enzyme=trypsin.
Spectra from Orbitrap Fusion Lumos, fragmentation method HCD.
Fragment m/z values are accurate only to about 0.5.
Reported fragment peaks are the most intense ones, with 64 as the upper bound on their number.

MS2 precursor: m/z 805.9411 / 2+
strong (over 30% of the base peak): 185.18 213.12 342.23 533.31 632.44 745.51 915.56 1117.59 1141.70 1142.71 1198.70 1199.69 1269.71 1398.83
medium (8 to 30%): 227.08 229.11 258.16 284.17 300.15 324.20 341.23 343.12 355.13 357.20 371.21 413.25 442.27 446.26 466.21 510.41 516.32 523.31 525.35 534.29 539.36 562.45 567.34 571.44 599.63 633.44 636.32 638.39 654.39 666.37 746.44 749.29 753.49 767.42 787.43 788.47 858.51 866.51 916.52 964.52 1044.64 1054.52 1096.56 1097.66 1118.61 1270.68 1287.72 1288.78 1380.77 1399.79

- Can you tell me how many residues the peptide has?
  It contains 16 residues.

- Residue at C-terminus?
  K (lysine).

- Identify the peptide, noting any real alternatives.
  {"IVEAGPEGLIVSGNQK": "confident"}

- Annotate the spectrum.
  - y11, 1141.70
- y5, 533.31
- y12, 1198.70
- y6, 632.44
- a2, 185.18
- y7, 745.51
- y9, 915.56
- b2, 213.12
- y11 M+1, 1142.71
- y13, 1269.71
- y12 M+1, 1199.69
- b3, 342.23
- y14, 1398.83
- y11^2+, 571.44
- y13 M+1, 1270.68
- y4, 446.26
- y14 M+1, 1399.79
- y9 M+1, 916.52
- b3-H2O, 324.20
- y6 M+1, 633.44
- y5 M+1, 534.29
- y7 M+1, 746.44
- y8, 858.51
- y10, 1044.64
- b9, 866.51
- y5-NH3, 516.32
- b6, 567.34
- y2-NH3, 258.16
- a6, 539.36
- b4, 413.25
- y14-H2O, 1380.77
- b8, 753.49
- y3-H2O, 371.21
- a5, 442.27

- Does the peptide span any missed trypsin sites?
  None.

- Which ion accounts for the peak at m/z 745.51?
  The annotation at m/z 745.51 is y7, which stands for the last 7 residues (IVSGNQK), charge 1+.

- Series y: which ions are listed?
  y4, y5, y6, y7, y8, y9, y10, y11, y12, y13 and y14.

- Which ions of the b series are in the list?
  b2, b3, b4, b6, b8 and b9.